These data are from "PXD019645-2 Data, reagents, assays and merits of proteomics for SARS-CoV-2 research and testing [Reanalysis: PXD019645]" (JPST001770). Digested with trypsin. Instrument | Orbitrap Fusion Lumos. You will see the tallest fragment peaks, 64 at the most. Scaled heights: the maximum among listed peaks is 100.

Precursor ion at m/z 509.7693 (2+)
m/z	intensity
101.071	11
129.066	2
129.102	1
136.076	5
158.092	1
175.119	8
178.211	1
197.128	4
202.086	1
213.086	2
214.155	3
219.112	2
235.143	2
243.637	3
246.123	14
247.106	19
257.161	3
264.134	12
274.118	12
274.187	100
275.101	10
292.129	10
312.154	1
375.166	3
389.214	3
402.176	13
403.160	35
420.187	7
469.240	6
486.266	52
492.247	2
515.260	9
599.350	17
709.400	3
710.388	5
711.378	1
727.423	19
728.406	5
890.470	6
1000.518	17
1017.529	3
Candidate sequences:
* QYQIPDVR - 0.99
Elemental formula: C45H71N13O14; Monoisotopic mass: 1017.5243 Da; Cleavages seen: 7 of 7; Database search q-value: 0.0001; Precursor neutral mass: 1017.524 Da; Stretches of unproven order: none
Peak assignments: 175.12 = y_1 | 274.19 = y_2 | 389.21 = y_3 | 486.27 = y_4 | 243.64 = y_4++ | 599.35 = y_5 | 890.47 = y_7 | 292.13 = b_2 | 420.19 = b_3 | 158.09 = y_1-NH3 | 257.16 = y_2-NH3 | 469.24 = y_4-NH3 | 709.40 = y_6-H2O | 710.39 = y_6-NH3 | 274.12 = b_2-H2O | 275.10 = b_2-NH3 | 402.18 = b_3-H2O | 403.16 = b_3-NH3 | 515.26 = b_4-H2O | 101.07 = a_1 | 264.13 = a_2 | 213.09 = int(PD) | 312.15 = int(PDV) | 136.08 = immonium Y